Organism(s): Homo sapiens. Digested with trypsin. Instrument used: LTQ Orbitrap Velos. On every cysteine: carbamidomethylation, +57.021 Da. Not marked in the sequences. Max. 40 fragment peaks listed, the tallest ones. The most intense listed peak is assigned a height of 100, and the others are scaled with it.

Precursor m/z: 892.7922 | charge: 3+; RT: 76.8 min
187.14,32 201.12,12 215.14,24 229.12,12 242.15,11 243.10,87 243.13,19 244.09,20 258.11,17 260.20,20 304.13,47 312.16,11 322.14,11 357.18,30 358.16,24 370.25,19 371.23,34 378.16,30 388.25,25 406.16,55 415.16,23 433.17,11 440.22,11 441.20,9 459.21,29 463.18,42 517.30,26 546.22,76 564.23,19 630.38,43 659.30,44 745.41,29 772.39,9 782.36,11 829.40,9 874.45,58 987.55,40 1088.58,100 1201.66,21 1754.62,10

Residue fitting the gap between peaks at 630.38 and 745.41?
They sit 115.03 apart, and that matches aspartate (D) (residue mass 115.03).

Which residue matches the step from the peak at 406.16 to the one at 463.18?
The separation is 57.02, consistent with glycine (G) at residue mass 57.02.

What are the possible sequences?
(+42.01)-AEYGTLLQDLTNNITLEDLEQLK
Probability: 0.99
Alternative assignments: n/a

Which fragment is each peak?
ion	m/z
y2+	260.20
y3+	388.25
y4+	517.30
y5+	630.38
y6+	745.41
y7+	874.45
y9+	1088.58
y10+	1201.66
b2+	243.10
b3+	406.16
b4+	463.18
b5+	564.23
y3-H2O+	370.25
y3-NH3+	371.23
b5-H2O+	546.22
b6-H2O+	659.30
b7-H2O+	772.39
a3+	378.16
internal TL-CO	187.14
internal DL-CO	201.12
internal TL	215.14
internal DL	229.12
internal LQ	242.15
internal LE	243.13
internal QD	244.09
internal EQ	258.11
internal YGT-H2O	304.13
internal YGT	322.14
internal LQD	357.18
internal LED	358.16
internal TLED	459.21

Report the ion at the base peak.
mz=1088.58; ion=y9+; description=the last 9 residues (TLEDLEQLK), charge 1+

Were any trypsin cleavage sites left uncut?
Count: 0.

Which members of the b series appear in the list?
b2, b3, b4 and b5.